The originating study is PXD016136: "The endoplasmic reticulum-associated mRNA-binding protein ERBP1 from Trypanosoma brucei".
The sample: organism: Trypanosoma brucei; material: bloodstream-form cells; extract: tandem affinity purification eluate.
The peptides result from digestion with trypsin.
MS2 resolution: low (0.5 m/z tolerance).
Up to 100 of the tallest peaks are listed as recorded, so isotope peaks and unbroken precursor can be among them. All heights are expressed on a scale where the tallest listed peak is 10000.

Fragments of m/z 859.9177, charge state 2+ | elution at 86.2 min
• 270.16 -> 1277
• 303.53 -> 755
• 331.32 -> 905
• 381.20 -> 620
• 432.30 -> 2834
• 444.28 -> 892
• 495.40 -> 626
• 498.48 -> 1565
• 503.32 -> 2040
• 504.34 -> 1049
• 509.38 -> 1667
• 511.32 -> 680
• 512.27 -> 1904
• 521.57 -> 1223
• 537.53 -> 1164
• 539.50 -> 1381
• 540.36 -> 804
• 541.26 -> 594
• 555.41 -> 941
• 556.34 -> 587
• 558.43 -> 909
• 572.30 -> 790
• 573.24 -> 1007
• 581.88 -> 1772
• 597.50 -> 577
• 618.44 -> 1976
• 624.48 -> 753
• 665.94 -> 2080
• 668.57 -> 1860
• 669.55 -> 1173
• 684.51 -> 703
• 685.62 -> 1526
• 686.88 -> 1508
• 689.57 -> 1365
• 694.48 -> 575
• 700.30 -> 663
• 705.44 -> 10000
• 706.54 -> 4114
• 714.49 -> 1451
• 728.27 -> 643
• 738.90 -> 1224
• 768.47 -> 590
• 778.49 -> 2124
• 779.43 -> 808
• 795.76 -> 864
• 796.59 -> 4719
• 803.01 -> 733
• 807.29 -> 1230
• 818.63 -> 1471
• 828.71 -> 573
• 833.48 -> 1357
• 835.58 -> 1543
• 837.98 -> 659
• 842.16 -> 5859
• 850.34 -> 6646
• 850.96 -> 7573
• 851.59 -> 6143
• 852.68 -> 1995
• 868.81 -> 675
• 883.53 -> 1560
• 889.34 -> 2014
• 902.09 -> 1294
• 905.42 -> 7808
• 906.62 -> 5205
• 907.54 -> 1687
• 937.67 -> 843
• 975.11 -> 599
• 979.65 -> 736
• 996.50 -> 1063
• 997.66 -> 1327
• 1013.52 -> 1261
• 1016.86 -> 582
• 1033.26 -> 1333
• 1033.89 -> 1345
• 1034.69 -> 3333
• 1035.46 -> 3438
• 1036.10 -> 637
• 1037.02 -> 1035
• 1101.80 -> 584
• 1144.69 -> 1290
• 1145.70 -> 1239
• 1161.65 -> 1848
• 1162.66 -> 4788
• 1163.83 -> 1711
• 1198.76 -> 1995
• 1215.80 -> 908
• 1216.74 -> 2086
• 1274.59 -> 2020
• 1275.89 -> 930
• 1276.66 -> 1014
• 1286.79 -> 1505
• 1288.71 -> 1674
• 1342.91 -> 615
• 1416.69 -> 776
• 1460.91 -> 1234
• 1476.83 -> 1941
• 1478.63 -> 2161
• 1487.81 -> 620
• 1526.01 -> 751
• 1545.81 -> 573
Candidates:
1. QISNLQQ(deam)SISDAEQR as its M+1 isotope, probability 35%
2. Q(deam)ISNLQQ(deam)SISDAEQR, probability 20%
3. Q(deam)ISN(deam)LQQSISDAEQR, probability 15%
4. Q(deam)ISNLQ(deam)QSISDAEQR, probability 10%
5. other, probability 20%
Neutral mass: 1717.821 Da (M+1 peak)
Fragment ions under the best match:
432.30,y(3)
503.32,y(4)
581.88,y(10)(2+)
618.44,y(5)
684.51,b(6)
705.44,y(6)
706.54,y(6) iso1
795.76,y(14)(2+)
818.63,y(7)
850.34,precursor-18(2+)
883.53,b(8)-17
905.42,y(8)
906.62,y(8) iso1
1013.52,b(9)
1034.69,y(9)
1162.66,y(10)
1163.83,y(10) iso1
1198.76,b(11)-17
1215.80,b(11)
1286.79,b(12)
1476.83,y(13)